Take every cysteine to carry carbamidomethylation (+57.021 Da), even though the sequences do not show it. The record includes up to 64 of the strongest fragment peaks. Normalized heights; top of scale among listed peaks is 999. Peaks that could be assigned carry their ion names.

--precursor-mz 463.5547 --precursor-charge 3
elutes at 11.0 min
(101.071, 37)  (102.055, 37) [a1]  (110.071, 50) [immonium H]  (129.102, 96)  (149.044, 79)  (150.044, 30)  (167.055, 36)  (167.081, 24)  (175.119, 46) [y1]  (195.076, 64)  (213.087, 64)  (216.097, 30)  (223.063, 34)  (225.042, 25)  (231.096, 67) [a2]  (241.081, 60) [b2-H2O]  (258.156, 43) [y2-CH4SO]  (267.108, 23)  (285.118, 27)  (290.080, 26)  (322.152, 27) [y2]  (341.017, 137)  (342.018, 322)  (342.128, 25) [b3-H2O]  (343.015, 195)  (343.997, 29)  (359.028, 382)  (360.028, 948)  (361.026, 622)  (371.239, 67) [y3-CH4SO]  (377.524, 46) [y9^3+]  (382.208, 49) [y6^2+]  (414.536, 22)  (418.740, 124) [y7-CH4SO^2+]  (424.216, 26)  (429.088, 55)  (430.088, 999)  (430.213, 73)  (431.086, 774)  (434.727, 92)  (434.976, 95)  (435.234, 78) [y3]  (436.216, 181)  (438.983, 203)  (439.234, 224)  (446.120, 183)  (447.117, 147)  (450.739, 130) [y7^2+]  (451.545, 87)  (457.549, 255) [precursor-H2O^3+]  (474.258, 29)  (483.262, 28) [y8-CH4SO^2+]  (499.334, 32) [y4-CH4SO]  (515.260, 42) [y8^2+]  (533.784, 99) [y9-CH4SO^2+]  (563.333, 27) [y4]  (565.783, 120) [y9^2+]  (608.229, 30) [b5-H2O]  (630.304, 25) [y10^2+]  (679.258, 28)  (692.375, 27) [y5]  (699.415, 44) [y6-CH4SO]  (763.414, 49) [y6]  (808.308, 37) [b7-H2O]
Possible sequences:
* EETEHAEKLM(ox)R (highly likely)
Modified residues: oxidation on M10 | Formula: C56H93N17O22S | Precursor error: +1.5 ppm | Bonds covered: 10 of 10 | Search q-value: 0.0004 | Residues whose order the peaks leave open: none

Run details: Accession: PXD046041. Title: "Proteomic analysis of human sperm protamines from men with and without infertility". Derived from Homo sapiens. Conditions of this sample: material: sperm; extract: acid-extracted protamines, gel bands of protamine 1 and 2. Proteolysis was carried out with trypsin. Acquisition instrument: Orbitrap Fusion Lumos.